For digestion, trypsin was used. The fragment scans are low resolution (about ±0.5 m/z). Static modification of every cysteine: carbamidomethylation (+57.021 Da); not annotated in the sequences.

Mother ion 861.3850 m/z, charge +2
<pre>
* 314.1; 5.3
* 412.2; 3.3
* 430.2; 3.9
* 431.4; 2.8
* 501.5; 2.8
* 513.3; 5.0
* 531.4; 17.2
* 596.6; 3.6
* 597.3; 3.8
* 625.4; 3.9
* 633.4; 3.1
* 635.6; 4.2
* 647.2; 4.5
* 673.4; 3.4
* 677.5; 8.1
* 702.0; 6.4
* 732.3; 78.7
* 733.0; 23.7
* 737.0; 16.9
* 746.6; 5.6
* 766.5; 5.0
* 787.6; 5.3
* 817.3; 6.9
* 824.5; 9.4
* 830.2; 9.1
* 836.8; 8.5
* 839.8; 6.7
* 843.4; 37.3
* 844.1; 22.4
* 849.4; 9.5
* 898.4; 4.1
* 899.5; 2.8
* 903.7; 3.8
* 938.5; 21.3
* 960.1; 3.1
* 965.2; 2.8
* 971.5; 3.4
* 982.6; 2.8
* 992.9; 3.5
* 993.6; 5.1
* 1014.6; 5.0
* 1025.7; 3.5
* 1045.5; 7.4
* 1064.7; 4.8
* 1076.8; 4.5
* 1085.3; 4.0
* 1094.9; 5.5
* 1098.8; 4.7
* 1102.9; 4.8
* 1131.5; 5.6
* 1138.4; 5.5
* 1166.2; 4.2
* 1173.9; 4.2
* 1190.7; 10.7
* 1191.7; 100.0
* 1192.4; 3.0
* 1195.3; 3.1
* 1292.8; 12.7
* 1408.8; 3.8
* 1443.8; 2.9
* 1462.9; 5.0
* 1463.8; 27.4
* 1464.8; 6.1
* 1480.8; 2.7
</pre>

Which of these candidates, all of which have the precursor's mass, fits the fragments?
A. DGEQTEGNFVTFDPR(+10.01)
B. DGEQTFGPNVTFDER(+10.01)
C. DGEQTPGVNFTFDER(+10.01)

C

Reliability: 0.99
Peaks accounted for:
y5: 677.5
y6: 824.5
y7: 938.5
y10: 1191.7
y10²⁺: 596.6
y11: 1292.8
b4: 430.2
b5: 531.4
b9: 898.4
b10: 1045.5
b13: 1408.8
b5-H2O: 513.3
b8-H2O: 766.5
b9 M+1: 899.5